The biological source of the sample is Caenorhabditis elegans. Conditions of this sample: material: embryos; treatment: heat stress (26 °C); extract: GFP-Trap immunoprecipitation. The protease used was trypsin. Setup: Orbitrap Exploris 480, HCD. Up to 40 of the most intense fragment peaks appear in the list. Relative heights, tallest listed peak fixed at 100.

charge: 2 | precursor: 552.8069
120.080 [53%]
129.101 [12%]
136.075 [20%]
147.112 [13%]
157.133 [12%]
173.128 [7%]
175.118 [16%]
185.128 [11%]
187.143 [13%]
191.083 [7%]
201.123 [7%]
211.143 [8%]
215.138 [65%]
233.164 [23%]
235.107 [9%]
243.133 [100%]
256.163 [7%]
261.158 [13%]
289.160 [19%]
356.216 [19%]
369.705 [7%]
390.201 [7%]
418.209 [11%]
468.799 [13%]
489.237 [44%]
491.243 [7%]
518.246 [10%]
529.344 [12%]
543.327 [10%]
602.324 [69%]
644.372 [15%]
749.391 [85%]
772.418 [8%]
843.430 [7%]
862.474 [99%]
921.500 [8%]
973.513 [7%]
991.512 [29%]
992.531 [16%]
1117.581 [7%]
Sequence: IELFLAENR, probability 99%
Modifications: none | Monoisotopic mass: 1103.5975 Da | Mass error: +1.6 ppm | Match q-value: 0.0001 | Protein: CIP2A N-terminal domain-containing protein (cip-2a, A0A0K3AQW3) | Residues: 803-811 | Neutral mass: 1103.599 Da | Residues the ladder does not order: A6-E7
Annotated peaks:
  120.08 imm. F
  157.13 int(LA-CO)
  175.12 y1+
  185.13 int(LA)
  215.14 a2+
  233.16 int(LF-CO)
  243.13 b2+
  261.16 int(LF)
  289.16 y2+
  356.22 b3+
  390.20 int(ELF)
  489.24 y4+
  602.32 y5+
  749.39 y6+
  862.47 y7+
  973.51 y8-H2O+
  991.51 y8+